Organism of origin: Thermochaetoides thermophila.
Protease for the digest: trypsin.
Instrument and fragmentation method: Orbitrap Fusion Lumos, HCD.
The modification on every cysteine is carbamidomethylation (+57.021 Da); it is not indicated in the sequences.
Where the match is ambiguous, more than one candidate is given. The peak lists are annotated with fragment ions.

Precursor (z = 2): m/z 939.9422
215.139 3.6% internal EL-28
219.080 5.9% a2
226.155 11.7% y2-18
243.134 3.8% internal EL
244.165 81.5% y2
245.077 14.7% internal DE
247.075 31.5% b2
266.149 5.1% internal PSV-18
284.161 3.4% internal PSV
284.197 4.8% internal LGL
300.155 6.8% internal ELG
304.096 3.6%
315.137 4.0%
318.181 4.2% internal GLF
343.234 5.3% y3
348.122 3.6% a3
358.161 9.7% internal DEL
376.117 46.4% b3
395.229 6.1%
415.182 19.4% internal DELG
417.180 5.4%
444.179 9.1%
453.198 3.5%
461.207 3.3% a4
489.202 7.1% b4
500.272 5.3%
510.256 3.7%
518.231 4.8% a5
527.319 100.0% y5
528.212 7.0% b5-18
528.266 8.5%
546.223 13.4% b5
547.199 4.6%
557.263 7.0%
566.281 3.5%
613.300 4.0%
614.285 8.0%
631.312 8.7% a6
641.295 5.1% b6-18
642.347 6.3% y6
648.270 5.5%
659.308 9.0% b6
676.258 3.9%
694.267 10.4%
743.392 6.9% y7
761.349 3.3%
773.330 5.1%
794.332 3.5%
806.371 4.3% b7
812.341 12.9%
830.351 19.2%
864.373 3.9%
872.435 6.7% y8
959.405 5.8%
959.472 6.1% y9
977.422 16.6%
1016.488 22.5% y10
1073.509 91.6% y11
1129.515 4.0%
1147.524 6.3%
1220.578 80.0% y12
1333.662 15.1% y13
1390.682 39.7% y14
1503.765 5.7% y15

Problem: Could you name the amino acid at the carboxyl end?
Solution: K, that is, lysine.

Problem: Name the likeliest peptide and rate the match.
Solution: MDELGLFGGSETDPSVPK
ID confidence: 0.99